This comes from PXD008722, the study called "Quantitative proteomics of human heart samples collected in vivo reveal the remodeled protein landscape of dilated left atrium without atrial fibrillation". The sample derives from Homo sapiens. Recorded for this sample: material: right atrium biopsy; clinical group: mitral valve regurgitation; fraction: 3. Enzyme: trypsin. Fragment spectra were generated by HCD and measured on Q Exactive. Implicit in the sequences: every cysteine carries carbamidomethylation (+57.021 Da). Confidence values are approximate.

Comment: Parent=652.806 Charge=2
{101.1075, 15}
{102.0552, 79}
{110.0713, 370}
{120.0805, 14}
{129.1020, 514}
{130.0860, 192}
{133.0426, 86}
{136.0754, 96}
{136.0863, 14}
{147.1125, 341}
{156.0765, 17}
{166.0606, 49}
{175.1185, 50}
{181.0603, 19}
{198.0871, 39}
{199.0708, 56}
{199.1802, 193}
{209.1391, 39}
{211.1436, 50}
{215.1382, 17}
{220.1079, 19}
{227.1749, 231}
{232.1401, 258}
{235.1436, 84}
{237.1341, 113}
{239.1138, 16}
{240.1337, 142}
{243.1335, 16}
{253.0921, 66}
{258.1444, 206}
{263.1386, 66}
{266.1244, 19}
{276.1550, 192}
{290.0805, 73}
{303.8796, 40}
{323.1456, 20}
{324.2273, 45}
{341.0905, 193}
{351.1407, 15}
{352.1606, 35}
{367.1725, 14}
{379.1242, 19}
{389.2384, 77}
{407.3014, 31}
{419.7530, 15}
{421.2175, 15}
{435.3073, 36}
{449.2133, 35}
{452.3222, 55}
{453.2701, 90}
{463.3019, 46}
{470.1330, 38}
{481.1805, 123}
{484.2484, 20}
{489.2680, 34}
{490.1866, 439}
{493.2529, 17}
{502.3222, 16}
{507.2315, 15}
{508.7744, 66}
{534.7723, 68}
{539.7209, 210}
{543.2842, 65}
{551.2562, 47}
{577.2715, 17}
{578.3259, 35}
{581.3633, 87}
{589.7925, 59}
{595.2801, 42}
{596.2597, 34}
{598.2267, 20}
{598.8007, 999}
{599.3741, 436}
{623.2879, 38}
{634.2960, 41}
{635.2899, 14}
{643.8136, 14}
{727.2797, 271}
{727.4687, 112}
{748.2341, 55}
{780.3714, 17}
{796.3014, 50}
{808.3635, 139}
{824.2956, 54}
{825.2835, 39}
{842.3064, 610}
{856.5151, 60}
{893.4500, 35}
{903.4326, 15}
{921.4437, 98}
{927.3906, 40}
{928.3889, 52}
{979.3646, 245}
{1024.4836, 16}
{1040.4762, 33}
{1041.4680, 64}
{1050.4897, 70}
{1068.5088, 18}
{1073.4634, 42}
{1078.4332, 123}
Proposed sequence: LIVHN(+0.98)GYCDGR
Confidence in the match: secure
Elemental formula: C55H85N17O18S
Monoisotopic mass: 1303.5979 Da
Cleavages seen: 7 of 10
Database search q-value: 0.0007
Source protein: Retinol-binding protein 4 (RBP4, P02753)
Position in protein: 185-195
Taxon: Homo sapiens
Observed mass: 1303.597 Da
Fragment matches:
ion	m/z
imm. H	110.0713
imm. C(cam)	133.0426
imm. Y	136.0754
y_1	175.1185
a_2	199.1802
b_2	227.1749
y_2	232.1401
VHN(+0.98) internal	352.1606
a_4	435.3073
b_4	463.3019
y_8-H2O^2+	481.1805
y_8^2+	490.1866
y_9^2+	539.7209
b_5	578.3259
y_10^2+	596.2597
y_6	727.2797
y_7-H2O	824.2956
y_7-NH3	825.2835
y_7	842.3064
y_8	979.3646
b_9	1073.4634
y_9	1078.4332